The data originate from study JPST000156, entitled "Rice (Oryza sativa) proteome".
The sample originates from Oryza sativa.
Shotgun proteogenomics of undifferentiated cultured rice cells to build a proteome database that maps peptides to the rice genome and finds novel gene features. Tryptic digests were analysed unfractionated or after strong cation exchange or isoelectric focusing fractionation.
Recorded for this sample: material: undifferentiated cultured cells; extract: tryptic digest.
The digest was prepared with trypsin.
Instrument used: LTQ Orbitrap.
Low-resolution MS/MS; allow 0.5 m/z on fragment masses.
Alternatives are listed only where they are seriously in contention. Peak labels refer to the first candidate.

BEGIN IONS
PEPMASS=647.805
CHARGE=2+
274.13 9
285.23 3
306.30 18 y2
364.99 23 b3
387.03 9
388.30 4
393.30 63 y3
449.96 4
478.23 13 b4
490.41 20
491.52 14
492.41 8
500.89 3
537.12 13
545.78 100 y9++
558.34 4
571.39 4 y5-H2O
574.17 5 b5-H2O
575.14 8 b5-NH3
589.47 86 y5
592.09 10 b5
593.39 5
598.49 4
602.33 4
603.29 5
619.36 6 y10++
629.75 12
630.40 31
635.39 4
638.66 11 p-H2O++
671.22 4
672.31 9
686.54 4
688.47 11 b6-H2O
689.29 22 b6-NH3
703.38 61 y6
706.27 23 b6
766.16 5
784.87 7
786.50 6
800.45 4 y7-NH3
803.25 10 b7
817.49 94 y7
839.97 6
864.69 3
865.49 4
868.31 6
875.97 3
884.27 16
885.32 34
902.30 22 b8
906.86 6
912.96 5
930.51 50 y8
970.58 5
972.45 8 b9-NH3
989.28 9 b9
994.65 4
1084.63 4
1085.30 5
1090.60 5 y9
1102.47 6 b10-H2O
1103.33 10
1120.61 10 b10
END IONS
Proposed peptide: GFC[Carbamidomethyl]LNNPVSMR
Certainty: 99%
PTMs: carbamidomethylation on C3; Molecular formula: C54H87N17O16S2; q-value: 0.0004; Stretches of unproven order: none